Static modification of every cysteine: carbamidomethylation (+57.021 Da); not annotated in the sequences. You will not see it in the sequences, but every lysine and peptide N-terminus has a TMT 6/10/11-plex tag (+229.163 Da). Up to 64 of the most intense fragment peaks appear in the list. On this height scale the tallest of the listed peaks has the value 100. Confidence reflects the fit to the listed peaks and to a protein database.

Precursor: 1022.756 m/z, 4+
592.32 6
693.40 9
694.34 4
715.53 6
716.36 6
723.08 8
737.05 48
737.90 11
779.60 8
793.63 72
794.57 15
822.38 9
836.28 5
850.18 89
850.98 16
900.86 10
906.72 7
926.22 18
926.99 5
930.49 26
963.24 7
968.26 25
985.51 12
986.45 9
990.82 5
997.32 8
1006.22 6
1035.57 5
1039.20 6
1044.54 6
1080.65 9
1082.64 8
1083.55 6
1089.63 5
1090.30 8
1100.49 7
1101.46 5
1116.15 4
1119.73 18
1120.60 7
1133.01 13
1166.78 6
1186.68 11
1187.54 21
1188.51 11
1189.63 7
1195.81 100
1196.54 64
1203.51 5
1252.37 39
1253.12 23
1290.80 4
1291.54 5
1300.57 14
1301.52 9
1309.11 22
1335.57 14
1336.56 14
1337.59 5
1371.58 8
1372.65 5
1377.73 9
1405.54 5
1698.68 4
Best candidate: IEEDNLTYQHLLPESPEPSASHALSDYETSEK
P(correct): 0.99
Mods: only the fixed ones; Calculated monoisotopic mass: 4086.9952 Da; Explained intensity: 64%; Backbone bonds with an ion: 18 of 31; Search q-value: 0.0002; Protein match: CDK5 regulatory subunit-associated protein 2 (CDK5RAP2, Q96SN8); Position in protein: 1336-1367; Species: Homo sapiens; Residues whose order the peaks leave open: I1-D4, N5-T7, Y8-Q9, P13-E14, P16-E17, P18-S21, S30-K32
What each peak is: 592.32: y_3 | 693.40: y_4 | 694.34: y_4 iso1 | 716.36: b_4 | 737.05: b_10^2 | 793.63: b_11^2 | 822.38: y_5 | 850.18: b_12^2 | 930.49: b_23^3 | 963.24: b_14^2 | 985.51: y_6 | 986.45: y_6 iso1 | 1039.20: y_17^2 | 1044.54: b_7 | 1082.64: y_18^2 | 1100.49: y_7 | 1101.46: y_7 iso1 | 1119.73: b_17^2 | 1186.68: y_20-H2O^2 | 1187.54: y_8 | 1188.51: y_8 iso1 | 1195.81: y_20^2 | 1252.37: y_21^2 | 1290.80: b_21^2 | 1300.57: y_9 | 1301.52: y_9 iso1 | 1309.11: y_22^2 | 1335.57: b_9 | 1336.56: b_9 iso1 | 1371.58: y_10 | 1372.65: y_10 iso1

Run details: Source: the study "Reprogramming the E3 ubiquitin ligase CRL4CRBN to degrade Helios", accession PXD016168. The sample was sourced from Homo sapiens. The sample: run type: fraction series; strain: Jurkat; material: cells; health: T-cell acute lymphoblastic leukemia cell line; time: 4 hours; tmt channels: vehicle (DMSO) x3, ALV1 1 µM, ALV2 1 µM; fraction: 1. The sample was digested using trypsin. Acquired on Orbitrap Fusion Lumos with CID. Fragments were measured at unit resolution, so match them within 0.5 m/z.